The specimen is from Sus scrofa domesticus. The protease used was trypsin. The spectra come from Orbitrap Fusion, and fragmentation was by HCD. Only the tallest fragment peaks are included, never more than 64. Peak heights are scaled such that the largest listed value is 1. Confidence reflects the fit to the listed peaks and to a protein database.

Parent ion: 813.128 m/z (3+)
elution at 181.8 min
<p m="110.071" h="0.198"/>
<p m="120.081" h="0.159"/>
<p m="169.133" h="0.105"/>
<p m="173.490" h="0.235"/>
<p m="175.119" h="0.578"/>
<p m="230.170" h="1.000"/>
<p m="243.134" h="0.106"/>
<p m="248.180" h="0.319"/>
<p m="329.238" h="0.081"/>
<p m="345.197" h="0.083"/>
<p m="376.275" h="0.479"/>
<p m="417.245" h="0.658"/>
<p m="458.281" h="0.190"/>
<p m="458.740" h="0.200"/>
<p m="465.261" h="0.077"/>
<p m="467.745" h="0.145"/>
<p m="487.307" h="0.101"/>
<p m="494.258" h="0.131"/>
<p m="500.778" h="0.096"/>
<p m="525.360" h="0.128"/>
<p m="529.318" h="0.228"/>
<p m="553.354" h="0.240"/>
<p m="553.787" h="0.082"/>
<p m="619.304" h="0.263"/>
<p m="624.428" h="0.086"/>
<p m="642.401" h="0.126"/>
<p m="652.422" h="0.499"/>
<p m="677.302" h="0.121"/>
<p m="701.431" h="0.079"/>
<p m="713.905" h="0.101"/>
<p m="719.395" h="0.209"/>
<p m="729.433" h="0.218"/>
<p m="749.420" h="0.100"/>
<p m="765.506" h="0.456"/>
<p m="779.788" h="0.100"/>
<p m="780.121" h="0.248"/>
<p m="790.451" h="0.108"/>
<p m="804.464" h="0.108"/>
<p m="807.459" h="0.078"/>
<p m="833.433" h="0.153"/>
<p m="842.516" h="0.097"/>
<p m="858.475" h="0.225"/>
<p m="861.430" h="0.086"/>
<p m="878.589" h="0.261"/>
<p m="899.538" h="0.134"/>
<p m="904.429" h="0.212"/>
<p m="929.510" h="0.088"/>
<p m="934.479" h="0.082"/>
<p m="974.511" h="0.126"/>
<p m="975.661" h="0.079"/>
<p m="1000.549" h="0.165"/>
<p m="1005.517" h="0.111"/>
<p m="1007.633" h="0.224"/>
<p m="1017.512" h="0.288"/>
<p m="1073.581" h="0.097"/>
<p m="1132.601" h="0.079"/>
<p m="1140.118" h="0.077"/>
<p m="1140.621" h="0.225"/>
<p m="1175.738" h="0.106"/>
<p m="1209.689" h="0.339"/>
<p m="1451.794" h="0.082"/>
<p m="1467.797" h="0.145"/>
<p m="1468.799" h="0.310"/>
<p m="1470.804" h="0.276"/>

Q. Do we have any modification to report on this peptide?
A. Yes. Reportable: a TMT 6/10/11-plex tag on the N-terminus, succinylation on K1, a TMT 6/10/11-plex tag on K14 and a TMT 6/10/11-plex tag on K15.

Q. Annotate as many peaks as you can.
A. 376.28 y1+ +K(tmt), 975.66 y4+ +ELK(tmt), 1175.74 y6+ +AE, 790.45 y10++, 458.28 b1+ +(tmt)-K(succ), 529.32 b2+ +A, 642.40 b3+ +I, 858.48 b5+ +TD, 929.51 b6+ +A, 465.26 b6++, 1000.55 b7+ +A, 500.78 b7++, 230.17 whole tag

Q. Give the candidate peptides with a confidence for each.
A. {"(tmt)-K(succ)AITDAAMMAEELK(tmt)K(tmt)": 0.90}

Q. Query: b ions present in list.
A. b1, b2, b3, b5, b6 and b7.

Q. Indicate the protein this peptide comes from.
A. Myosin-2 (MYH2, Q9TV63), residues 1761 to 1775; it is shared, with other genes numbering 49.

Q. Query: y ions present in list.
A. y1, y4, y6 and y10.